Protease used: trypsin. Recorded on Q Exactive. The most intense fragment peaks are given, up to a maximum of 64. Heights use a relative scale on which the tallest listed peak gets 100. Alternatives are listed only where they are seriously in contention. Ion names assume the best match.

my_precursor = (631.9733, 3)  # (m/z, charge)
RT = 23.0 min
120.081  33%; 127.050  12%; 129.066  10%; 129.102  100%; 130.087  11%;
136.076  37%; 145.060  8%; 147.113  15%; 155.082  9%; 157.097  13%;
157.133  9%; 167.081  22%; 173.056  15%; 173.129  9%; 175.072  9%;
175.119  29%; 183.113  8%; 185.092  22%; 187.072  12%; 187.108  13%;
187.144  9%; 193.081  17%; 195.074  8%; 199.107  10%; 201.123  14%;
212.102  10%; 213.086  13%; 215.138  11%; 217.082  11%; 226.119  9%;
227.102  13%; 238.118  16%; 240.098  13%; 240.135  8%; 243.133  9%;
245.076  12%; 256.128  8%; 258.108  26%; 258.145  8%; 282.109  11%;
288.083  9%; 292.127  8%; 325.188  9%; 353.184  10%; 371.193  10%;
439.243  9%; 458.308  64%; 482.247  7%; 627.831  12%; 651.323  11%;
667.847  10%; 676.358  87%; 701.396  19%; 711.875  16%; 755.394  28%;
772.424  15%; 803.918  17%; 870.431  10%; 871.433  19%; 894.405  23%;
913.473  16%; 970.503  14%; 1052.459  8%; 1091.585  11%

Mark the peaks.
145.060 -> a2, 173.056 -> b2, 175.119 -> y1, 226.119 -> internal APG, 238.118 -> internal PSA-H2O, 256.128 -> internal PSA, 288.083 -> b3, 353.184 -> internal PSAP, 439.243 -> internal PGAGR, 458.308 -> y4, 627.831 -> y12 2+, 667.847 -> y13-NH3 2+, 676.358 -> y13 2+, 701.396 -> y6, 711.875 -> y14 2+, 755.394 -> y15 2+, 803.918 -> y16 2+, 913.473 -> y8

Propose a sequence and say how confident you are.
  GDDPSAPGAGRPDQDIGLR (0.99)

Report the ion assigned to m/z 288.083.
The peak at m/z 288.083 comes from b3, that is, the first 3 residues (GDD), charge 1+.